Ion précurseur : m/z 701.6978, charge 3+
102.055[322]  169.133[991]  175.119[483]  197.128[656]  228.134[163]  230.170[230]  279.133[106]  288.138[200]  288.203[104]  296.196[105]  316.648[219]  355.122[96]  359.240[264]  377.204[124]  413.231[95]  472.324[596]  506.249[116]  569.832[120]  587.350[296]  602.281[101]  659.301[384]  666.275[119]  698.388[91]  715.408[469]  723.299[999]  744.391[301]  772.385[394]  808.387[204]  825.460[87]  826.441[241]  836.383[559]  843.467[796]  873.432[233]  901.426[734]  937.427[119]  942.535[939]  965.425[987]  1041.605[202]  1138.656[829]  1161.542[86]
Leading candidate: (+229.16)-M(+15.99)EC(+57.02)GLEPVVQQDIAIR (prob. 0.99)
Modified residues: a TMT 6/10/11-plex tag on the N-terminus, oxidation on M1 and carbamidomethylation on C3 | Molecular formula: C86[13C]4H152N23[15N]O29S2 | Error: +0.6 ppm | Share of listed intensity explained: 92% | Backbone bonds with an ion: 15 of 15 | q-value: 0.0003
Explained peaks: [(175.119, "y1"), (288.203, "y2"), (359.240, "y3"), (472.324, "y4"), (587.350, "y5"), (715.408, "y6"), (843.467, "y7"), (942.535, "y8"), (1041.605, "y9"), (1138.656, "y10"), (569.832, "y10 2+"), (377.204, "b1"), (506.249, "b2"), (666.275, "b3"), (723.299, "b4"), (836.383, "b5"), (965.425, "b6"), (1161.542, "b8"), (698.388, "y6-NH3"), (825.460, "y7-H2O"), (826.441, "y7-NH3"), (413.231, "y7-H2O 2+"), (602.281, "b3-CH4SO"), (659.301, "b4-CH4SO"), (772.385, "b5-CH4SO"), (901.426, "b6-CH4SO"), (808.387, "a5"), (937.427, "a6"), (169.133, "PV-CO internal"), (197.128, "PV internal"), (228.134, "VQ internal"), (296.196, "PVV internal"), (102.055, "imm(E)"), (230.170, "tag ion")]

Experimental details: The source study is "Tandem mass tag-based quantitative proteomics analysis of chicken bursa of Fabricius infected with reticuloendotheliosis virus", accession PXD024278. Material from Gallus gallus was analysed. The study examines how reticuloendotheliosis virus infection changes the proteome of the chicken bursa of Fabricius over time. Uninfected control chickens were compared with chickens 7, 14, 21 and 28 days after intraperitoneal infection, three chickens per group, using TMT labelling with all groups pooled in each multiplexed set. The sample: strain: specific-pathogen-free chicken; material: bursa of Fabricius; fraction: 8. Digestion: trypsin. Mass spectrometer: Q Exactive Plus. Fragmentation method: HCD.